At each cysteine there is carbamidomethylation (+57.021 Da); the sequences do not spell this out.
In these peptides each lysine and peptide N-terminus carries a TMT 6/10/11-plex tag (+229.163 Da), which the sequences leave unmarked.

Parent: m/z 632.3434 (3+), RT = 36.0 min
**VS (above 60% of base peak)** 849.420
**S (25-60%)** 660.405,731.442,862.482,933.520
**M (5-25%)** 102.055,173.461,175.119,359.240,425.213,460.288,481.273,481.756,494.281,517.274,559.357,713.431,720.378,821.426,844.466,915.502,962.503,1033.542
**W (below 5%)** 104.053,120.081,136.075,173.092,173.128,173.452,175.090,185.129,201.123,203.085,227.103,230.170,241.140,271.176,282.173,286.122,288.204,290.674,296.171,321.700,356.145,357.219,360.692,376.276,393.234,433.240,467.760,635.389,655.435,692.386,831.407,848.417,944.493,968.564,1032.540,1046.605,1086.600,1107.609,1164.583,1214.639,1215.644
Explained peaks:
mz,ion
175.119,y1 +R
288.204,y2 +L
359.240,y3 +A
460.288,y4 +T
559.357,y5 +V
660.405,y6 +T
731.442,y7 +A
862.482,y8 +M
933.520,y9 +A
1046.605,y10 +I
393.234,b1 +Y
494.281,b2 +T
720.378,b4 +PE
849.420,b5 +E
962.503,b6 +I
1033.542,b7 +A
1164.583,b8 +M
271.176,y2-NH3
321.700,y6-H2O^2
713.431,y7-H2O
357.219,y7-H2O^2
844.466,y8-H2O
915.502,y9-H2O
831.407,b5-H2O
944.493,b6-H2O
692.386,a4
821.426,a5
173.092,AT internal
173.128,TV-CO internal
175.090,AM-CO internal
185.129,IA internal
201.123,TV internal
203.085,AM internal
227.103,PE internal
356.145,PEE internal
102.055,immonium E
104.053,immonium M
136.075,immonium Y
230.170,intact tag
Interpretation: YTPEEIAMATVTALR
Certainty: confident
Other contenders: n/a
Modifications: only the fixed ones | Error: +0.6 ppm | Share of listed intensity explained: 83% | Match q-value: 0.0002 | Species: Homo sapiens

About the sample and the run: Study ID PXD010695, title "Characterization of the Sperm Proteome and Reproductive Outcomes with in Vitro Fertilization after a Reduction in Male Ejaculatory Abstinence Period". Taxonomy: Homo sapiens. The sample: material: sperm from semen; clinical group: normal. The protease here was trypsin. Measured on Orbitrap Fusion (HCD).